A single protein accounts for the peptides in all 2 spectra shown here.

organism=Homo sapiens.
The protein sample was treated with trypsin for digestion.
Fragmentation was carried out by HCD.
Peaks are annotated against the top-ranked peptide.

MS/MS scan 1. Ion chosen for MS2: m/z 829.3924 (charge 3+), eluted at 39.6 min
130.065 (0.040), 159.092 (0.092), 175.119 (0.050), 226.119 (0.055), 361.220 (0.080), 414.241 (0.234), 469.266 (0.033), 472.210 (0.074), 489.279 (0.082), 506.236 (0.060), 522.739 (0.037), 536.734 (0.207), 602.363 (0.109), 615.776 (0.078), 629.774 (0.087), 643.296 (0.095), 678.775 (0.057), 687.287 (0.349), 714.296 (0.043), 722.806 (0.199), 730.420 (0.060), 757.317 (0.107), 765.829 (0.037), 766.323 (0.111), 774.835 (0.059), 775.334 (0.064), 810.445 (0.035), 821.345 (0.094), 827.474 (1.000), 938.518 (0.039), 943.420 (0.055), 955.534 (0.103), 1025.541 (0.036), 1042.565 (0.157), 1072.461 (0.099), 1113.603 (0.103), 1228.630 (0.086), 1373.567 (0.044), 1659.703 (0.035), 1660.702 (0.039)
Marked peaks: immonium W (159.092) | y1 (175.119) | int(QP) (226.119) | y3 (361.220) | y7++ (414.241) | y8-H2O++ (469.266) | b7++ (472.210) | y4 (489.279) | b4 (506.236) | b8++ (536.734) | y5 (602.363) | b9++ (629.774) | b5 (643.296) | b10-NH3++ (678.775) | b10++ (687.287) | b11-NH3++ (714.296) | b11++ (722.806) | y6 (730.420) | b12-H2O++ (757.317) | b12++ (766.323) | y7-NH3 (810.445) | b13-H2O++ (821.345) | y7 (827.474) | b7 (943.420) | y8 (955.534) | y9-NH3 (1025.541) | y9 (1042.565) | b8 (1072.461) | y10 (1113.603) | y11 (1228.630) | b10 (1373.567) | b13 (1659.703) | b13 iso1 (1660.702)
Likeliest peptide: GEYRHWNEWDASQPQLQSVR, 0.99

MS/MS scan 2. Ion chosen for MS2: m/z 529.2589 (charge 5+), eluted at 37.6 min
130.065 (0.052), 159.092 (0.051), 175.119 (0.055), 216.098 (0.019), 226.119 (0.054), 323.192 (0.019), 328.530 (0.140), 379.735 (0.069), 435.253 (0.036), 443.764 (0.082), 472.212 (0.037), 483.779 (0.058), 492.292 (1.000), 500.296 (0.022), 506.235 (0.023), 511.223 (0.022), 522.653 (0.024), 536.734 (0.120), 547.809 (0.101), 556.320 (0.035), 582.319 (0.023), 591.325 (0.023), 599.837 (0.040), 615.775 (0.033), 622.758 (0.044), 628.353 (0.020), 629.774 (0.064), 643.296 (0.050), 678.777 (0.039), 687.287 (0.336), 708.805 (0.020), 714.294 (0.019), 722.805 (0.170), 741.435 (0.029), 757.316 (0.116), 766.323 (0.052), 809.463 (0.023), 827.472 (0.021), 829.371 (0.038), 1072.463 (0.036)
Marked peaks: immonium W (159.092) | y1 (175.119) | int(SQ) (216.098) | int(QP) (226.119) | y5++ (323.192) | y8+++ (328.530) | y6++ (379.735) | y7-NH3++ (435.253) | y7++ (443.764) | b7++ (472.212) | y8-NH3++ (483.779) | y8++ (492.292) | y4-NH3 (500.296) | b4 (506.235) | b8++ (536.734) | y9-NH3++ (547.809) | y9++ (556.320) | y10-NH3++ (591.325) | y10++ (599.837) | y5-NH3 (628.353) | b9++ (629.774) | b5 (643.296) | b10-NH3++ (678.777) | b10++ (687.287) | b11-NH3++ (714.294) | b11++ (722.805) | y6-NH3 (741.435) | b12-H2O++ (757.316) | b12++ (766.323) | b6 (829.371) | b8 (1072.463)
Likeliest peptide: GEYRHWNEWDASQPQLQSVRR, 0.99

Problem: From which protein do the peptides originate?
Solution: Beta-crystallin B3 (CRYBB3, P26998).

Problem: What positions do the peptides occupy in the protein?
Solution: GEYRHWNEWDASQPQLQSVR (176-195), GEYRHWNEWDASQPQLQSVRR (176-196).

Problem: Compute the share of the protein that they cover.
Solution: 21 of 211 residues (10%).